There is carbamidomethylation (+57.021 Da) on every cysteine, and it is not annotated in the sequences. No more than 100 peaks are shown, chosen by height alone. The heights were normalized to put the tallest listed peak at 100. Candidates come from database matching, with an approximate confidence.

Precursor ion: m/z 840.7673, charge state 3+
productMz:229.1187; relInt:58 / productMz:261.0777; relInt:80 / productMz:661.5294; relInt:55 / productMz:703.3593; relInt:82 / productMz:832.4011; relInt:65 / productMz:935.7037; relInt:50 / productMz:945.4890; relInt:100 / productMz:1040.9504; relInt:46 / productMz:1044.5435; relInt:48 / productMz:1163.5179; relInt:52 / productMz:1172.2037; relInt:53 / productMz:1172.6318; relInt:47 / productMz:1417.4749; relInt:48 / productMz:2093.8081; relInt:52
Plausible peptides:
1) DLVSFM[Oxidation]TSGPVVVQVLEGEDAIAK | 90%
Modified residues: oxidation on M6; Molecular formula: C111H182N26O38S; Mass error: -1.1 ppm; Backbone bonds with an ion: 6 of 23; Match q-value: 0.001; From protein: Nucleoside diphosphate kinase (ndk, Q59636); Residues: 62-85; Order not fixed by the main ion series: D1-L2, V3-V13, G18-K24
Matched peaks:
703.3593  y7
832.4011  y8
945.4890  y9
1044.5435  y10
1172.6318  y11
229.1187  b2

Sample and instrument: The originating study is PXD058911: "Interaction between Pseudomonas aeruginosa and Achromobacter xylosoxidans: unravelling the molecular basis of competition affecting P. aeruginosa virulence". Species listed for the study: Pseudomonas aeruginosa and Achromobacter xylosoxidans. Proteins were run briefly into SDS-PAGE, excised as a single band, trypsin-digested, and the peptides analysed label-free by LC-MS/MS on a Q Exactive HF. Protein digestion was performed with trypsin. Instrument = Q Exactive HF.